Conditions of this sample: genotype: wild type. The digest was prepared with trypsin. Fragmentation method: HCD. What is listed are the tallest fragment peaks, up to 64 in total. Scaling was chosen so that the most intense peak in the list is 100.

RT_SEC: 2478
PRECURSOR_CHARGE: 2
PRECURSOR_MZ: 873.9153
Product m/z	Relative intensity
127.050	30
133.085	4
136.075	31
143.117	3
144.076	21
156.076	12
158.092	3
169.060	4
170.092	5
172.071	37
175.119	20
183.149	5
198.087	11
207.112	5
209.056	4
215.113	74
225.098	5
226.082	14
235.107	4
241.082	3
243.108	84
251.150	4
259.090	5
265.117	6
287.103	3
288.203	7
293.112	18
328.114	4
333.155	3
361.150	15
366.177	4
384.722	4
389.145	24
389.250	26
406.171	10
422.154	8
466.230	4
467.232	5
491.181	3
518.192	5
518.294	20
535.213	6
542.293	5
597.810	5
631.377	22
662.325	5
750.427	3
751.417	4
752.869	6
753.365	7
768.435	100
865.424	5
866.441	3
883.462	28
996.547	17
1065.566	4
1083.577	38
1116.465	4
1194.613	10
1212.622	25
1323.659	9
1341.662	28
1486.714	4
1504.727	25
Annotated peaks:
mz,ion
175.119,y1 +R
288.203,y2 +L
389.250,y3 +T
518.294,y4 +E
631.377,y5 +L
768.435,y6 +H
883.462,y7 +D
996.547,y8 +L
1083.577,y9 +S
542.293,y9²⁺
1212.622,y10 +E
1341.662,y11 +E
1504.727,y12 +Y
752.869,y12²⁺
172.071,b1 +(cam)-N
243.108,b2 +A
406.171,b3 +Y
535.213,b4 +E
1116.465,b9
158.092,y1-NH3
750.427,y6-H2O
866.441,y7-NH3
1065.566,y9-H2O
1194.613,y10-H2O
597.810,y10-H2O²⁺
1323.659,y11-H2O
662.325,y11-H2O²⁺
1486.714,y12-H2O
225.098,b2-H2O
226.082,b2-NH3
389.145,b3-NH3
518.192,b4-NH3
144.076,a1
215.113,a2
207.112,int. AY-CO
235.107,int. AY
241.082,int. EE-H2O
251.150,int. HL
259.090,int. EE
265.117,int. YE-CO
293.112,int. YE
366.177,int. LDH
422.154,int. YEE
136.075,immonium Y
753.365,y12²⁺ isotope
Ranking:
#1 (cam)-NAYEESLDHLETLR (fairly high)
Chemical formula: C74H115N21O28; Precursor mass error: -3.4 ppm; Explained intensity: 86%; Observed mass: 1745.816 Da